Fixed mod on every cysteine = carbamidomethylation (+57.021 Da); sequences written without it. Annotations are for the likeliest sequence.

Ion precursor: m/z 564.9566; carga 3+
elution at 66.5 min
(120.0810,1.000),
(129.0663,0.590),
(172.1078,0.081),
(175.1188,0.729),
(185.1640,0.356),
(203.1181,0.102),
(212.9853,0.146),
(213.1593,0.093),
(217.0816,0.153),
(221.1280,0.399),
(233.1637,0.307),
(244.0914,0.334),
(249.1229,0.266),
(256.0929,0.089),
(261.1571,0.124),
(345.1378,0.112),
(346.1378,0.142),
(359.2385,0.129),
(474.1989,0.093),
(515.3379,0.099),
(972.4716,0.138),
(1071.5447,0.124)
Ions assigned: 175.12 = y1, 359.24 = y3, 515.34 = y4, 129.07 = b2, 244.09 = b3, 345.14 = b4, 972.47 = y8-NH3, 1071.54 = y9-NH3, 474.20 = b5-H2O, 185.16 = int IV-CO, 213.16 = int IV, 217.08 = int DT, 221.13 = int TF-CO, 233.16 = int FI-CO, 249.12 = int TF, 261.16 = int FI, 120.08 = imm(F)
Top candidate: AGDTFIVTEEDRLAR (90%)
Mods: none | Precursor mass error: +0.1 ppm | Matched intensity: 90% | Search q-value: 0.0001 | Measured neutral mass: 1691.848 Da | Residues whose order the peaks leave open: A1-G2, F5-D11, L13-A14

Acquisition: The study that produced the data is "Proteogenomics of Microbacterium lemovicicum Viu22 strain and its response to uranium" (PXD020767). The sample is from Microbacterium sp. LEw-1055. Recorded for this sample: strain: Viu22. Protein cleavage by trypsin. Measured on Q Exactive HF.